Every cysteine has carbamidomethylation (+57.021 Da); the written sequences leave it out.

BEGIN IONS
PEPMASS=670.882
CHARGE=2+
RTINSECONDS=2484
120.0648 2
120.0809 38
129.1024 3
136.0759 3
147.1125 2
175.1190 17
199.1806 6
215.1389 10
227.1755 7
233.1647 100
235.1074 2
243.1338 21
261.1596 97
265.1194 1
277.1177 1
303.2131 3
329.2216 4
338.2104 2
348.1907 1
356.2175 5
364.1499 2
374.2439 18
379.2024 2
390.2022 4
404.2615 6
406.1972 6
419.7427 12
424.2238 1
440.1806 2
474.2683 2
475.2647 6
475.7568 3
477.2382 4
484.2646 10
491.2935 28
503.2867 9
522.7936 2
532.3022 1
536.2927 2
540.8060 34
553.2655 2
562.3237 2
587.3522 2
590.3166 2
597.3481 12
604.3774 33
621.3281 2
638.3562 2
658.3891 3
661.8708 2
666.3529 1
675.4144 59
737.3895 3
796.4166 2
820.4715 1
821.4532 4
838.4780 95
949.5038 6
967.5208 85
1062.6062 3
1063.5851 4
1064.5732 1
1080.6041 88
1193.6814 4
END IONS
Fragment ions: y1 +R 175.12, y2 +K 303.21, y3 +T 404.26, y4 +S 491.29, y5 +L 604.38, y6 +A 675.41, y6²⁺ 338.21, y7 +Y 838.48, y7²⁺ 419.74, y8 +E 967.52, y8²⁺ 484.26, y9 +L 1080.60, y9²⁺ 540.81, y10 +L 1193.68, y10²⁺ 597.35, b2 +FL 261.16, b3 +L 374.24, b4 +E 503.29, b5 +Y 666.35, b6 +A 737.39, y4-NH3 474.27, y5-NH3 587.35, y6-NH3 658.39, y7-H2O 820.47, y7-NH3 821.45, y8-H2O 949.50, y9-NH3 1063.59, a2 233.16, a5 638.36, prec-H2O²⁺ 661.87, internal LL-CO 199.18, internal LE-CO 215.14, internal LL 227.18, internal YA 235.11, internal LE 243.13, internal YAL 348.19, internal LLE 356.22, internal EYA 364.15, internal LEY 406.20, imm F 120.08, imm Y 136.08
Putative IDs: {"FLLEYALSTKR": "99%"}
Elemental formula: C63H101N15O17 | Calculated monoisotopic mass: 1339.7500 Da | Matched intensity: 94% | Cleavages seen: 10 of 10 | Order not shown by the fragments: none

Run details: Recorded for this sample: run type: standard. Frag. method: HCD. No biological sample was used; the peptides were synthesised.